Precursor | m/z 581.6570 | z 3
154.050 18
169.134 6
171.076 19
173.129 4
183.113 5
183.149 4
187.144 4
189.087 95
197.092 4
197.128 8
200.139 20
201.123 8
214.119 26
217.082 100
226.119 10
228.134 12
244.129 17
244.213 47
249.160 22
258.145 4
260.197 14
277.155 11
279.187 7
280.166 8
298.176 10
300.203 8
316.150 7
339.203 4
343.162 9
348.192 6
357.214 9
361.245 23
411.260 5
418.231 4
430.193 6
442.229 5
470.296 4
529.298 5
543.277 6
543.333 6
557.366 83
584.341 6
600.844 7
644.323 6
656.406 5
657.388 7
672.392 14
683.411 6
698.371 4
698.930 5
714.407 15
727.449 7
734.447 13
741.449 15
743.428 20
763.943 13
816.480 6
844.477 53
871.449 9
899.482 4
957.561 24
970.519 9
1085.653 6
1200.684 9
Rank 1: SEVNIDKITADPVTLK
Estimated probability: 99%
Modifications: none | Elemental formula: C76H131N19O27 | Precursor error: +1.7 ppm | Explained intensity: 72% | Measured neutral mass: 1741.949 Da
Peaks accounted for: 260.20 (y_2); 361.25 (y_3); 557.37 (y_5); 279.19 (y_5^2); 672.39 (y_6); 743.43 (y_7); 844.48 (y_8); 957.56 (y_9); 1085.65 (y_10); 543.33 (y_10^2); 1200.68 (y_11); 600.84 (y_11^2); 657.39 (y_12^2); 714.41 (y_13^2); 763.94 (y_14^2); 217.08 (b_2); 316.15 (b_3); 430.19 (b_4); 543.28 (b_5); 899.48 (b_8); 189.09 (a_2); 169.13 (int. PV-CO); 173.13 (int. VT-CO); 183.11 (int. VT-H2O); 197.13 (int. PV); 200.14 (int. NI-CO); 201.12 (int. VT); 214.12 (int. VN); 228.13 (int. NI); 244.13 (int. DK); 280.17 (int. PVT-H2O); 298.18 (int. PVT); 343.16 (int. EVN); 357.21 (int. IDK); 411.26 (int. PVTL); 442.23 (int. VNID); 470.30 (int. IDKI)

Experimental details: Species: Entamoeba histolytica HM-1:IMSS. Recorded for this sample: strain: HM-1:IMSS; material: trophozoites; genotype: HA-EhRacM overexpression; treatment: DSP crosslinking; medium: BIS medium; extract: anti-HA co-immunoprecipitation eluate. The proteins underwent trypsin digestion. Run on Orbitrap Fusion Lumos.